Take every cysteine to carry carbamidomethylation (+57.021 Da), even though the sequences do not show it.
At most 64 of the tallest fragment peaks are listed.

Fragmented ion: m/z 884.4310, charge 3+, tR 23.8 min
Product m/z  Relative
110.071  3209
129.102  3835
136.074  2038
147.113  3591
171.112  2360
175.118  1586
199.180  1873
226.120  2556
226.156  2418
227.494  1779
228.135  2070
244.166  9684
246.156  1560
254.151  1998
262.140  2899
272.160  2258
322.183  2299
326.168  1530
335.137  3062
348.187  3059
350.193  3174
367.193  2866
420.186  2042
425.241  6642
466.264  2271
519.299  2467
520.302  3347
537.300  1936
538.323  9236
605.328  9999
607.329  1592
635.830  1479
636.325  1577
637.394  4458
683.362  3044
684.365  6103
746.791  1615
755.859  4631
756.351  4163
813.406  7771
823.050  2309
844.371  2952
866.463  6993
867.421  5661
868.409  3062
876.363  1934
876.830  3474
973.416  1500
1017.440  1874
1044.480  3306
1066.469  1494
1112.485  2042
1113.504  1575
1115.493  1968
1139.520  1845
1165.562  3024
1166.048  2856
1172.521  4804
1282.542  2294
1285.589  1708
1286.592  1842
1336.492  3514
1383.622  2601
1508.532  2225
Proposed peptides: {"LAHGGQVNLDMEDHRDEDFVKPK via the M+1 peak": "45%", "LAHGGQVN[Deamidated]LDMEDHRDEDFVKPK": "10%"}
Observed mass: 2650.271 Da (M+1 peak)
Matched peaks, taking the likeliest candidate: 244.166: y2 | 129.102: y1-H2O | 147.113: y1 | 110.071: H immonium | 226.156: y2-H2O | 322.183: b3 | 635.830: y10++

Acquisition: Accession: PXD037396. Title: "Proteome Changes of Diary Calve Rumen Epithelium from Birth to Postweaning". Source species: Bos taurus. The sample: strain: Holstein; material: rumen epithelium. The peptides result from digestion with trypsin. Spectra were recorded on Q Exactive HF using HCD fragmentation.